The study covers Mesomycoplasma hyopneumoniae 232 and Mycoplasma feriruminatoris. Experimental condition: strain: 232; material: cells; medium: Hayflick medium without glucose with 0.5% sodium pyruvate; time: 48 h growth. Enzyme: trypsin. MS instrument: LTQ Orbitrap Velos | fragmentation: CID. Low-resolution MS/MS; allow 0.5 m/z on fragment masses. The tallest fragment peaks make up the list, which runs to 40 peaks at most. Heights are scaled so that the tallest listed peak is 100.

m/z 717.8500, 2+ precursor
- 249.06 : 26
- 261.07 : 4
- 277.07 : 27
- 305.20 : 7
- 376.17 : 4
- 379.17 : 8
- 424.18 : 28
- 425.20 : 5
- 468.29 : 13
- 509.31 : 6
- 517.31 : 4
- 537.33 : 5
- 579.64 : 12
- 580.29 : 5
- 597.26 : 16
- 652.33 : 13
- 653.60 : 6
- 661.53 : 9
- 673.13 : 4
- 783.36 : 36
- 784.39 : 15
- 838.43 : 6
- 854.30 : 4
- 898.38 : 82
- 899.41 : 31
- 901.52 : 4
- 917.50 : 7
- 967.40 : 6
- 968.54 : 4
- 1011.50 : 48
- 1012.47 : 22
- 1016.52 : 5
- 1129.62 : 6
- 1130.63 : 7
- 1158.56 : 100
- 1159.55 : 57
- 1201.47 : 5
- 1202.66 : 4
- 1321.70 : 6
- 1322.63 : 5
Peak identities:
305.20 y3 +ASK
468.29 y4 +Y
597.26 y5 +E
783.36 y6 +W
898.38 y7 +D
1011.50 y8 +L
1158.56 y9 +F
579.64 y9^2
1321.70 y10 +Y
661.53 y10^2
277.07 b2 +IY
424.18 b3 +F
537.33 b4 +L
652.33 b5 +D
838.43 b6 +W
967.40 b7 +E
1130.63 b8 +Y
1201.47 b9 +A
580.29 y5-NH3
249.06 a2
509.31 a4
425.20 b3 iso1
784.39 y6 iso1
899.41 y7 iso1
968.54 b7 iso1
1012.47 y8 iso1
1159.55 y9 iso1
1202.66 b9 iso1
1322.63 y10 iso1
Peptide candidates:
#1 IYFLDWEYASK - 99%
PTMs: none | Molecular formula: C71H95N13O19 | Precursor mass error: -0.9 ppm | Intensity explained: 92% | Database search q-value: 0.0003 | Source protein: Pts system, lichenan-specific IIa component (licA, Q602A8) | Neutral mass: 1433.685 Da